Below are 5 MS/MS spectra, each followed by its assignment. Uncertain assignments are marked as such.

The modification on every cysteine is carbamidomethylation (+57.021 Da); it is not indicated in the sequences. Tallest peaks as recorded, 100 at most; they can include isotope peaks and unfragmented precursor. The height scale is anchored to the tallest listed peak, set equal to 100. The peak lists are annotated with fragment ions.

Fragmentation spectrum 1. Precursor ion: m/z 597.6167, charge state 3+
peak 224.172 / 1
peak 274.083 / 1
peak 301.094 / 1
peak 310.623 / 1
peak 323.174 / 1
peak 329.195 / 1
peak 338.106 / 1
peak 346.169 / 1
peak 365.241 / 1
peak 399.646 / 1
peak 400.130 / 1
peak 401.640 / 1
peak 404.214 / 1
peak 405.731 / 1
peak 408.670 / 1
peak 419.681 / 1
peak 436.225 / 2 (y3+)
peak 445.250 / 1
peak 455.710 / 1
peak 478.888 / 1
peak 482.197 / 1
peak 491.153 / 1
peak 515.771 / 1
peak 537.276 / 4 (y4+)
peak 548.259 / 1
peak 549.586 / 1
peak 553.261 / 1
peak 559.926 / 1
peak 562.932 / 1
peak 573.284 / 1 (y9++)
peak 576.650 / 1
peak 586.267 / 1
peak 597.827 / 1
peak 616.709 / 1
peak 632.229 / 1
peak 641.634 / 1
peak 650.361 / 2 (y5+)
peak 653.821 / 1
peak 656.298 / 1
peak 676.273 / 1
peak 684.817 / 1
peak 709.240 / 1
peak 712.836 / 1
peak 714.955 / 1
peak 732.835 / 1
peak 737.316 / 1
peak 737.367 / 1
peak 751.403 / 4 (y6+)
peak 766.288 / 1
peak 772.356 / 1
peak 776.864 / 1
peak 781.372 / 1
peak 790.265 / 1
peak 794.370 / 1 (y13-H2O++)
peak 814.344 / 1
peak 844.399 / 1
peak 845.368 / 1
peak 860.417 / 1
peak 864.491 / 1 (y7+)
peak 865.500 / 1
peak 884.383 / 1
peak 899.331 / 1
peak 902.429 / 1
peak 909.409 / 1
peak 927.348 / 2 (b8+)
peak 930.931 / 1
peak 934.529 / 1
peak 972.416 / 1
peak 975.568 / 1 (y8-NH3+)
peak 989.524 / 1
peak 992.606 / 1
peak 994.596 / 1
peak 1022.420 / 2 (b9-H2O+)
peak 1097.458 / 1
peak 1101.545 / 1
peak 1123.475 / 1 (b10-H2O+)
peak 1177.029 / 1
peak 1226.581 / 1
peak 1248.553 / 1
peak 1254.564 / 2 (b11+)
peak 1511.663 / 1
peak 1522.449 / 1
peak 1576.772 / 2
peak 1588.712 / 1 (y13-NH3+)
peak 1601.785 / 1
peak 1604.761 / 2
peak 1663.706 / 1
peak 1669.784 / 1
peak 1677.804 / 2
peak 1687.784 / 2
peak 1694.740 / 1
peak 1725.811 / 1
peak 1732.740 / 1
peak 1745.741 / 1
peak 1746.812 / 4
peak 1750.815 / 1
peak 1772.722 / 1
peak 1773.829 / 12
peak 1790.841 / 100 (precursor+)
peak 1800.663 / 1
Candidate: NASEMIDKLTLTFNR plus a calcium ion in place of two protons (+37.947 Da), site not determined
ID confidence: 40%
Runners-up: none in contention

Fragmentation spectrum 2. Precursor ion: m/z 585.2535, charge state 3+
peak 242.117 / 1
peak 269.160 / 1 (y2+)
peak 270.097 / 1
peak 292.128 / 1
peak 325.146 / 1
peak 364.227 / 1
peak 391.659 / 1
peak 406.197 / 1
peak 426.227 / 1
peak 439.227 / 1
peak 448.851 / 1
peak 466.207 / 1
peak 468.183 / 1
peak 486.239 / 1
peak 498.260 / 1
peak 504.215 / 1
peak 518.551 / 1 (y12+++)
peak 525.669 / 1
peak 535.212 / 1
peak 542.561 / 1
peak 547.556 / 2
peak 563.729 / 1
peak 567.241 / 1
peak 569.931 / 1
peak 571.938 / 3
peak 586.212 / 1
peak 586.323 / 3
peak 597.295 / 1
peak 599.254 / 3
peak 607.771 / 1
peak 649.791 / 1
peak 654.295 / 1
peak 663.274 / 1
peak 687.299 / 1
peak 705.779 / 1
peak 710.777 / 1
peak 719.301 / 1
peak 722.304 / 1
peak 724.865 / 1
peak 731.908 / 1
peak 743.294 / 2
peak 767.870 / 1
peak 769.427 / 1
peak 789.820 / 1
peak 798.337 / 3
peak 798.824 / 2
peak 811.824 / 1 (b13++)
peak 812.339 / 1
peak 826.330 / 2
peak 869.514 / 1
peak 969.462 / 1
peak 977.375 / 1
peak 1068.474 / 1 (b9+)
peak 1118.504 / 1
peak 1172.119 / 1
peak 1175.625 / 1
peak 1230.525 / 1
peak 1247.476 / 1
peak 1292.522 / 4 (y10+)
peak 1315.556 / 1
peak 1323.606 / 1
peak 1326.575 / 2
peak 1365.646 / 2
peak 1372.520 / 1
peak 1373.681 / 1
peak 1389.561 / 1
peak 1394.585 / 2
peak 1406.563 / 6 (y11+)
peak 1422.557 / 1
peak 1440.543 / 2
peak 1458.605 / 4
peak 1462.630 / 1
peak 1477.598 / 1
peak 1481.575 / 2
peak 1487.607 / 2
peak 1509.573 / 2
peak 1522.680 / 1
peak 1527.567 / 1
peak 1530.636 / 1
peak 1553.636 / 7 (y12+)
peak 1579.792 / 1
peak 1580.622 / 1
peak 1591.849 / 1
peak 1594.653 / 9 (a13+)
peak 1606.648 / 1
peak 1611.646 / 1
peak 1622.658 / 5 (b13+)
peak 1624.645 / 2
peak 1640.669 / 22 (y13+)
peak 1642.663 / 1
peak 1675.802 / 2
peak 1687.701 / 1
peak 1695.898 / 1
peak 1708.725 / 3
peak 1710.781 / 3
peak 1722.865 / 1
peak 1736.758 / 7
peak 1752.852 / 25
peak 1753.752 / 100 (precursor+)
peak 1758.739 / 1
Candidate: LSFNPTQLEEQCHI with a calcium ion in place of two protons (+37.947 Da) (unlocalised)
ID confidence: 40%
Runners-up: none in contention

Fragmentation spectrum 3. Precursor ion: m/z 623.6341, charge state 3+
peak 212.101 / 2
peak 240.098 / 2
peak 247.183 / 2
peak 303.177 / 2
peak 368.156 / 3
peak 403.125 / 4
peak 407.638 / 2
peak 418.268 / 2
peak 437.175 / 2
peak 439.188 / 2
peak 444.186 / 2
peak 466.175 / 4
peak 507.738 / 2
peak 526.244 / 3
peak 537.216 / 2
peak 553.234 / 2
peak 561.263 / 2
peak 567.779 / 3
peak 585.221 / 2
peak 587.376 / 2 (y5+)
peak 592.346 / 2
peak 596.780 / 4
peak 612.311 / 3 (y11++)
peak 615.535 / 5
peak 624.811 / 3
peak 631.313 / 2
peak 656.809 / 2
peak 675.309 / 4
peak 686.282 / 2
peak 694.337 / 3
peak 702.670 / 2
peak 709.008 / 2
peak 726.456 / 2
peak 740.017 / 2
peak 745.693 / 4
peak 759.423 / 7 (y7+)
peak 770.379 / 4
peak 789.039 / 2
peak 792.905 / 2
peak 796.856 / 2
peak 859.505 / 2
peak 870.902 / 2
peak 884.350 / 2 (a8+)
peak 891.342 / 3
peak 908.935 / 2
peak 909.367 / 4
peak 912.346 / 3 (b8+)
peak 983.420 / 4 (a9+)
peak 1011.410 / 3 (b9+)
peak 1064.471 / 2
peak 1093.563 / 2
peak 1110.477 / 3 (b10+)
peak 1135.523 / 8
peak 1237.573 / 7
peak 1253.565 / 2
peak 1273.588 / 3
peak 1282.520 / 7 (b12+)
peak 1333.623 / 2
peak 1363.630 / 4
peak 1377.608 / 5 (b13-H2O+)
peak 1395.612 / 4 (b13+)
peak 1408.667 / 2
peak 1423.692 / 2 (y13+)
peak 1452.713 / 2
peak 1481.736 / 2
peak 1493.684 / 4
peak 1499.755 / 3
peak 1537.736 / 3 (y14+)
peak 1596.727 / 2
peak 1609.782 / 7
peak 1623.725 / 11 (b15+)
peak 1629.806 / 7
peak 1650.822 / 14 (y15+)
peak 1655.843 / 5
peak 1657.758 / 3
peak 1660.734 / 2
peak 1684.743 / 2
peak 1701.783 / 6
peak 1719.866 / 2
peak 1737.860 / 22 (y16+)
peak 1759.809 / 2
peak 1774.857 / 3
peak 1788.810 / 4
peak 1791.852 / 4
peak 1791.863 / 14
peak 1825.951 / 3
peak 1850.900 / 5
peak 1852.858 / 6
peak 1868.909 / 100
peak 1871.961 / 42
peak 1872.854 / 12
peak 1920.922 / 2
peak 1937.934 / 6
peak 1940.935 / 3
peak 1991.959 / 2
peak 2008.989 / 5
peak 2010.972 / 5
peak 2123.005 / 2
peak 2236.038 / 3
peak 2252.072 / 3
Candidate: MSINAEEVVVGDLVEVK with a calcium ion in place of two protons (+37.947 Da); the site is not settled
ID confidence: 90%
Runners-up: none in contention

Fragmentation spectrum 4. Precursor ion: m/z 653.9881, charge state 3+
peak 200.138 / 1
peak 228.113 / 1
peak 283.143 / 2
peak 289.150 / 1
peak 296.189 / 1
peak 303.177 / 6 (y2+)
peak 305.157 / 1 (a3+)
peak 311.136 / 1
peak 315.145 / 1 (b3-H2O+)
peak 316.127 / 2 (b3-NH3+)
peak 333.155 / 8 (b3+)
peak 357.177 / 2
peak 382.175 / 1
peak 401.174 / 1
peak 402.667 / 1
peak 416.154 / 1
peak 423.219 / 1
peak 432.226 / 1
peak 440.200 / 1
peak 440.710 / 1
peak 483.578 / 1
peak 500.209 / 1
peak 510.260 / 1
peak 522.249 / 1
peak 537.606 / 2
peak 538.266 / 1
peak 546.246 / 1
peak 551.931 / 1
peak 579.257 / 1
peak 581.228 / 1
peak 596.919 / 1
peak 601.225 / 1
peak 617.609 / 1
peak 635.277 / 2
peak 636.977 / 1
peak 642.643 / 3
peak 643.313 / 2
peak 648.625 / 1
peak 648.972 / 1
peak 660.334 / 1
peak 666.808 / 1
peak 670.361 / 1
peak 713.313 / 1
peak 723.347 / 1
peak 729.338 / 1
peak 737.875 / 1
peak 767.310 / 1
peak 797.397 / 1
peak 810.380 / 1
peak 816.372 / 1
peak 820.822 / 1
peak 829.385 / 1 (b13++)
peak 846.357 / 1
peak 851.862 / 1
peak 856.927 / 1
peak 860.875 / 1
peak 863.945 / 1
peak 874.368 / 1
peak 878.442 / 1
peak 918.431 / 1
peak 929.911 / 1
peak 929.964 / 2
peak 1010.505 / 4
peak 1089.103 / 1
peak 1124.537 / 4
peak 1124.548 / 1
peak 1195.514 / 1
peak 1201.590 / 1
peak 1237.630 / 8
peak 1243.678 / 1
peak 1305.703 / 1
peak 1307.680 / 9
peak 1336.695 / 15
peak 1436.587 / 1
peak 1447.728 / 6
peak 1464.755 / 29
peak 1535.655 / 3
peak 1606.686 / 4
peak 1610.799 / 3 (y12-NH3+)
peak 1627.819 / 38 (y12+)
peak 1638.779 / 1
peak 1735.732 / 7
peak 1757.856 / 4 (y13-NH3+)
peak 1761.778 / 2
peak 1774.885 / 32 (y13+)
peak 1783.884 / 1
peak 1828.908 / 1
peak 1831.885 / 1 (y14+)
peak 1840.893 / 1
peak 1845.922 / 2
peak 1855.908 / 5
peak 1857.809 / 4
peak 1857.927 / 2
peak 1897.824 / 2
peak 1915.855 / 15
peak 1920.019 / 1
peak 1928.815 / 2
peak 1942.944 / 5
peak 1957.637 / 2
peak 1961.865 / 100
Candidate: QGFPNRIVFQEFRQR and a calcium ion in place of two protons (+37.947 Da), position not fixed by the fragments
ID confidence: 25%
Runners-up: none in contention

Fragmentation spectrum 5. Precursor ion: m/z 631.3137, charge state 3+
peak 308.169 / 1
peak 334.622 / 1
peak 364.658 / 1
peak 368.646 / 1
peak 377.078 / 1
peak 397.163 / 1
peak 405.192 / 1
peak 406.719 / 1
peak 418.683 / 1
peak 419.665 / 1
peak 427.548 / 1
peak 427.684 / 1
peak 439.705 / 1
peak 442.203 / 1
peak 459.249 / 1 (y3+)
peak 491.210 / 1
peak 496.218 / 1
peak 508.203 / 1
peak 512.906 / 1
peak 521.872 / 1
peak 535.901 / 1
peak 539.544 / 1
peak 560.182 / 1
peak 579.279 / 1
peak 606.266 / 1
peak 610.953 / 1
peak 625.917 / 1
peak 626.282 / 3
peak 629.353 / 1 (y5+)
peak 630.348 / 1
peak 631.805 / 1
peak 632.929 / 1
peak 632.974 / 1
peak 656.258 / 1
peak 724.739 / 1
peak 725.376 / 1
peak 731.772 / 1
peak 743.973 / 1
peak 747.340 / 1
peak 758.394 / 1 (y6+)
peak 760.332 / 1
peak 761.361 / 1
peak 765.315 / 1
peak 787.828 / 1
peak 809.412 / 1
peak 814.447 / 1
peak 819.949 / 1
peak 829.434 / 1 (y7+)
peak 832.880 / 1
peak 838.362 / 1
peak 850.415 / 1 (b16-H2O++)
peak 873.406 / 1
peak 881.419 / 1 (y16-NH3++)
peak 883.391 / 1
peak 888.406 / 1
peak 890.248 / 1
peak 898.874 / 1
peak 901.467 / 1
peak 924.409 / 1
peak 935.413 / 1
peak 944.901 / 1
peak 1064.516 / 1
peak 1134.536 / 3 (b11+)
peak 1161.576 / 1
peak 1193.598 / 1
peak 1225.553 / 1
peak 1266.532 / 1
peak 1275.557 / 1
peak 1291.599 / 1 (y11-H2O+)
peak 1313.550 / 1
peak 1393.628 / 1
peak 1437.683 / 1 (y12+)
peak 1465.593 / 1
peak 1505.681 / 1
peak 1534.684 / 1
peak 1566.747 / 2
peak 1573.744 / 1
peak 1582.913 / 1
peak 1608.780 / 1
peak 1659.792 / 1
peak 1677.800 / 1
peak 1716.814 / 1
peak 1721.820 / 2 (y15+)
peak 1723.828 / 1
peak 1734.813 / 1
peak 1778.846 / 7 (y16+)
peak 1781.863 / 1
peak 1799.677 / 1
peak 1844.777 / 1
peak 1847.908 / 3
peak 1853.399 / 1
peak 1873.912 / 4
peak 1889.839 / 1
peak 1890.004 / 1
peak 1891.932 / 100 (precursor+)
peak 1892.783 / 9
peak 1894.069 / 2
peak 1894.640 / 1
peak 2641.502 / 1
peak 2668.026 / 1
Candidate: IGGVQQDTILAEGLHFR with a calcium ion in place of two protons (+37.947 Da); the site is not settled
ID confidence: 40%
Runners-up: none in contention

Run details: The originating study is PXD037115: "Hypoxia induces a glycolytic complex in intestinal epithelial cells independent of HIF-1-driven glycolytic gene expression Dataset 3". Source species: Homo sapiens. The study asks how hypoxia promotes glycolysis beyond HIF-1-driven transcription of glycolytic enzymes. Rate-limiting glycolytic enzymes were immunoprecipitated from Caco-2 intestinal epithelial cells kept in normoxia or hypoxia (1% O2), and their interactomes were analysed by mass spectrometry. Enzymatic digestion was performed using trypsin. Instrument = Q Exactive. Multiply charged fragments may be listed at their singly charged m/z, since the data were charge-deconvoluted.